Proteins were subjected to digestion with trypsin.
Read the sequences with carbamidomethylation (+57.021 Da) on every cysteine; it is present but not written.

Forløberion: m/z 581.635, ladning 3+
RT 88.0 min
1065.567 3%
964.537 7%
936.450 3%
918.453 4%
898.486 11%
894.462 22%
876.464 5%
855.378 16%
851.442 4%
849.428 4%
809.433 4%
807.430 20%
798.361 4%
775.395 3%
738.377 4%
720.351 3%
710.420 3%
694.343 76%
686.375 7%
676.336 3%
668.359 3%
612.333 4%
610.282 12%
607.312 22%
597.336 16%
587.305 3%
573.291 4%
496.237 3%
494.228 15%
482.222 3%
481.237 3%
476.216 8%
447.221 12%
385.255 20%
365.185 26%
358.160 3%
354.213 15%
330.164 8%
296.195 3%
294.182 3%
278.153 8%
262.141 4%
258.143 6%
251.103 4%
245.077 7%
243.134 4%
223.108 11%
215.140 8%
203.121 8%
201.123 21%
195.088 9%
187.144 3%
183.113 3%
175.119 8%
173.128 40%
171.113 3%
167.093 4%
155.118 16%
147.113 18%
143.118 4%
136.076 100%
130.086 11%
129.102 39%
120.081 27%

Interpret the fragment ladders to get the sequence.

At charge 3+, a precursor m/z of 581.635 gives a neutral mass of 1741.883 Da.

y-ion ladder, read starting at the C-terminus, from H2O plus a proton (19.018):
y1 147.113: +128.095 = K
y2 278.153: +131.040 = M
y3 365.185: +87.032 = S
y4 494.228: +129.043 = E
y5 607.312: +113.084 = L/I
y6 694.343: +87.031 = S
y7 807.430: +113.087 = L/I
y8 894.462: +87.032 = S
What is left from the last y ion to MH+: 848.43 = a gap, not read here

b series, reading in from the N-terminus, initial value a proton (1.007):
b(n) 686.375: +685.368 = a gap, not read here
b(n) 849.428: +163.053 = Y

Combined: [gap 685.368]YSLSLESMK. These steps give only the mass of each gap. L is written for L/I.

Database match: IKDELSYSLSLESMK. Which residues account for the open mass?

- IKDELS: calculated 685.365, observed 685.368
Peptide mass: 1741.881 Da (calculated).

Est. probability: 0.99
Peak assignments: 129.102 y1-H2O; 130.086 y1-NH3; 136.076 immonium Y; 147.113 y1; 173.128 internal LS-CO; 183.113 internal LS-H2O; 201.123 internal LS; 215.140 internal EL-CO; 223.108 internal SY-CO; 243.134 internal EL; 245.077 internal DE; 251.103 internal SY; 278.153 y2; 330.164 internal ELS; 358.160 internal DEL; 365.185 y3; 476.216 y4-H2O; 494.228 y4; 607.312 y5; 668.359 b6-H2O; 676.336 y6-H2O; 686.375 b6; 694.343 y6; 807.430 y7; 849.428 b7; 894.462 y8; 918.453 b8-H2O